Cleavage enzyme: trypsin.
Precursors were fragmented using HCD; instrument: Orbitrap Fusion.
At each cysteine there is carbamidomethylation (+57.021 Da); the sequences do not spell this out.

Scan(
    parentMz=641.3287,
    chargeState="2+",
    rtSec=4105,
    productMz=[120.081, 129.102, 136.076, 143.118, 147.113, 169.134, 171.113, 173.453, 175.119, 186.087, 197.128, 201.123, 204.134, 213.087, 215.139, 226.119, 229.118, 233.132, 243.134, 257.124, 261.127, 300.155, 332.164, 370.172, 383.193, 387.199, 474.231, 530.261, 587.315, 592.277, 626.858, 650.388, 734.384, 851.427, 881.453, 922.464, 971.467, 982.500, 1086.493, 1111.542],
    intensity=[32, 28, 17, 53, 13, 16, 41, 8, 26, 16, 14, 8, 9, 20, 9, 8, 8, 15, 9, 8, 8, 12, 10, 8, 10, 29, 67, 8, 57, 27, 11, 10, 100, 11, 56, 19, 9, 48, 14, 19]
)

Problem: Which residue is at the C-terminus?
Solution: R (arginine).

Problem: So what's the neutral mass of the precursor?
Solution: A neutral mass of 1280.643 Da follows from (m/z − 1.00728) × 2.

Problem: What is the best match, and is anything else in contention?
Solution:
* GLETFFLSPDR (very strong, 99%)

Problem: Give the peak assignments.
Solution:
y1 175.119
y3 387.199
y4 474.231
y5 587.315
y6 734.384
y7 881.453
y8 982.500
y9 1111.542
b2 171.113
b3 300.155
y3-17 370.172
b4-18 383.193
b5-18 530.261
a2 143.118
internal LS 201.123
internal PD 213.087
internal LE-28 215.139
internal LE 243.134
F immonium 120.081

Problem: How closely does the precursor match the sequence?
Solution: From the calculated m/z, 641.3273, an error of +2.1 ppm follows.

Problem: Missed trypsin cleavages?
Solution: No.

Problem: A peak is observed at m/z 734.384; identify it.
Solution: Peak m/z 734.384 -> y6: the last 6 residues (FLSPDR), charge 1+.